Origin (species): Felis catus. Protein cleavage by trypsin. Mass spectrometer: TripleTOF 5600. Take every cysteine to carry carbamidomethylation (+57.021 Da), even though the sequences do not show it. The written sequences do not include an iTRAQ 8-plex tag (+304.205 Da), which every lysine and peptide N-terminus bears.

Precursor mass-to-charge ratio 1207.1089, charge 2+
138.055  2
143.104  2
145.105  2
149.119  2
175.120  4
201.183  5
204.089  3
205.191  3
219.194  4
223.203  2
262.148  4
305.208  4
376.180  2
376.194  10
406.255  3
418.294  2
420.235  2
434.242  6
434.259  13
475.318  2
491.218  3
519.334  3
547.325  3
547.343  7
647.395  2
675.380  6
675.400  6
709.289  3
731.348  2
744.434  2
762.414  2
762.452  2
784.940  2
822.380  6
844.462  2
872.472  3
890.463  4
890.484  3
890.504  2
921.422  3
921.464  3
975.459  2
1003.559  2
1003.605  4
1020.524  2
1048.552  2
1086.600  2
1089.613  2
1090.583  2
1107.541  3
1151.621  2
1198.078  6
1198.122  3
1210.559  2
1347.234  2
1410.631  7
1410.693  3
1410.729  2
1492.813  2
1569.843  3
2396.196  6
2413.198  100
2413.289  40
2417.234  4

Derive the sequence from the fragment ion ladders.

The neutral mass is 2412.203 Da for the 2+ precursor at m/z 1207.1089.

y ladder from the C-terminus, baseline water + proton = 19.018:
y1 175.120: +156.102 = R
y2 262.148: +87.028 = S
y3 376.194: +114.046 = N
y4 491.218: +115.024 = D
y6 709.289: +218.071 = maybe A + M(+15.99), or M + S; order not shown
y7 822.380: +113.091 = L/I
y8 921.464: +99.084 = V
y9 1020.524: +99.060 = V
y10 1107.541: +87.017 = S
y? 1410.631: +303.090 = a gap that this step does not resolve
From: last y ion; to: whole peptide (MH+); difference: 1002.58 = a gap that this step does not resolve

The b series is read from the N-terminus and starts from a proton (1.007):
b1 434.259: +433.252 = E with the terminal +304.21
b2 547.343: +113.084 = L/I
b3 675.400: +128.057 = Q
b5 890.484: +215.084 = maybe N + T, or Q + S; order not shown
b6 1003.559: +113.075 = L/I
b7 1090.583: +87.024 = S

Across the two ladders, b 1090.583 to the complement of y 1107.541: 216.09 = maybe D + T, or E + S; order not shown

So far the sequence reads ELQ{215.084}LS{216.09}SVVL{218.071}DNSR, with masses in place of the unread parts. Leu and Ile weigh the same, so both are written L.

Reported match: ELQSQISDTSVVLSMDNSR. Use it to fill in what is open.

Gap 215.084 -> SQ (215.091)
Gap 216.09 -> DT (216.075)
Gap 218.071 -> SM (218.073)
Whole peptide: calculated 2412.211 Da, measured 2412.203.

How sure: 99%
Explained peaks:
175.120 → y1
262.148 → y2
376.194 → y3
406.255 → a1
434.259 → b1
491.218 → y4
547.343 → b2
647.395 → a3
675.400 → b3
709.289 → y6
744.434 → b4-H2O
822.380 → y7
872.472 → b5-H2O
890.484 → b5
921.464 → y8
1003.559 → b6
1020.524 → y9
1090.583 → b7
1107.541 → y10
1198.122 → precursor-H2O²⁺
1410.631 → y13